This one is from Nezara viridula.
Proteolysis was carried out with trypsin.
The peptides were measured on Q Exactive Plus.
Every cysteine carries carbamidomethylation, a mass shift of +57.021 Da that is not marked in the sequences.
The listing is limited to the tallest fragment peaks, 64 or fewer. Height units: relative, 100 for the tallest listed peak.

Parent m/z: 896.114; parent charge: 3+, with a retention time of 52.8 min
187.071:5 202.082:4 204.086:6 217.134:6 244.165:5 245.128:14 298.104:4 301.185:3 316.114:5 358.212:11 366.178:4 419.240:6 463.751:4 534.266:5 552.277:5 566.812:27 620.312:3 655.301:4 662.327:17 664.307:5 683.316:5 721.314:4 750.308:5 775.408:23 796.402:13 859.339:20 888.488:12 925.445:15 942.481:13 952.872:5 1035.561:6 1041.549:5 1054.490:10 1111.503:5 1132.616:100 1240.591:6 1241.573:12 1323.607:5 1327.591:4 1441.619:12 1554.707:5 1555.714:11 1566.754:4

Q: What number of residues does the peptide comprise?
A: Peptide length = 23 residues.

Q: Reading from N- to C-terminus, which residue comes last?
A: K, lysine.

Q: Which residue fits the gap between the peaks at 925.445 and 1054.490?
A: gap=129.045; residue=glutamate (E); residue mass=129.043

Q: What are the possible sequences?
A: EVHSVMLEEGESNIPFILCNLQK
Confidence: very strong

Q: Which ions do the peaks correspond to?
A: 662.327 is y(5)+, 775.408 is y(6)+, 888.488 is y(7)+, 1035.561 is y(8)+, 1132.616 is y(9)+, 566.812 is y(9)++, 366.178 is b(3)+, 552.277 is b(5)+, 683.316 is b(6)+, 796.402 is b(7)+, 925.445 is b(8)+, 1054.490 is b(9)+, 1111.503 is b(10)+, 1327.591 is b(12)+, 1441.619 is b(13)+, 721.314 is b(13)++, 1554.707 is b(14)+, 534.266 is b(5)-H2O+, 187.071 is internal EG, 202.082 is internal SN, 217.134 is internal PF-CO, 245.128 is internal PF, 298.104 is internal EEG-H2O, 316.114 is internal EEG, 358.212 is internal IPF

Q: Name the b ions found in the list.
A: b3, b5, b6, b7, b8, b9, b10, b12, b13 and b14.

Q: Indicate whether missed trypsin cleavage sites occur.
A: None present.

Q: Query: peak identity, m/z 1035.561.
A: It is y(8)+ at m/z 1035.561: the last 8 residues (FILCNLQK), charge 1+.